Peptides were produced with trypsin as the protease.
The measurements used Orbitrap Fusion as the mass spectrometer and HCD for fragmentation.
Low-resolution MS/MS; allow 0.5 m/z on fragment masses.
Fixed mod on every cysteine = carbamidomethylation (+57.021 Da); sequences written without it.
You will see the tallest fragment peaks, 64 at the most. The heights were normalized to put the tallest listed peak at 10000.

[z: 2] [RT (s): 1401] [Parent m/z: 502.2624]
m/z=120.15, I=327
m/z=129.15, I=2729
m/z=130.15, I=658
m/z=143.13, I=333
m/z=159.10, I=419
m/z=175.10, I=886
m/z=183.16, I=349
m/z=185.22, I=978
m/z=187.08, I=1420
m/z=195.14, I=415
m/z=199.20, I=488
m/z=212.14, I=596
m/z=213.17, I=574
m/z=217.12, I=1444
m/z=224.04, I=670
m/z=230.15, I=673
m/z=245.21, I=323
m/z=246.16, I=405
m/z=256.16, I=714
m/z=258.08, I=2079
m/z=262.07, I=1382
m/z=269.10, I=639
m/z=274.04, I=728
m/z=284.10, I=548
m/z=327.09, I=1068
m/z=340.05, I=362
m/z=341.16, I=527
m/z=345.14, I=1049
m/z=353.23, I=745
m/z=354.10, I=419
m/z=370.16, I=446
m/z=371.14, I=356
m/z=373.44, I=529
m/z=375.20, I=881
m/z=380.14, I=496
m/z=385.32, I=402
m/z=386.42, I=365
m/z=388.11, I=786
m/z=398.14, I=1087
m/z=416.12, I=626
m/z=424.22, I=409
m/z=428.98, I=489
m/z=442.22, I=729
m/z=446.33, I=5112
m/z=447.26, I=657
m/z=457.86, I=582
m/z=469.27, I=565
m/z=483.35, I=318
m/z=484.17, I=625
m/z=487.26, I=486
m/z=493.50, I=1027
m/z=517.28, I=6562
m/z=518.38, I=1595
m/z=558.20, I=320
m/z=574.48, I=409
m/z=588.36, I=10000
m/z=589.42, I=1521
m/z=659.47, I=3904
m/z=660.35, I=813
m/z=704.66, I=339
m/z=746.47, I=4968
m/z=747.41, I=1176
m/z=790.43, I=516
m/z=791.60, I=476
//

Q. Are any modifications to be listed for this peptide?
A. Nope.

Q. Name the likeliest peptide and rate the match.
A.
#1 AGESAAAALSR, probability 0.99

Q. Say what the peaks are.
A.
  175.10 y1
  262.07 y2
  375.20 y3
  446.33 y4
  517.28 y5
  588.36 y6
  659.47 y7
  746.47 y8
  129.15 b2
  258.08 b3
  345.14 b4
  416.12 b5
  487.26 b6
  558.20 b7
  245.21 y2-NH3
  327.09 b4-H2O
  398.14 b5-H2O
  469.27 b6-H2O
  230.15 a3
  493.50 precursor-H2O^2+
  447.26 y4 isotope
  518.38 y5 isotope
  589.42 y6 isotope
  660.35 y7 isotope
  747.41 y8 isotope

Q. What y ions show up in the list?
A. y1, y2, y3, y4, y5, y6, y7 and y8.

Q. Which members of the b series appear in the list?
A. b2, b3, b4, b5, b6 and b7.

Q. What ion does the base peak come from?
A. m/z 588.36 represents y6, namely the last 6 residues (AAALSR), charge 1+.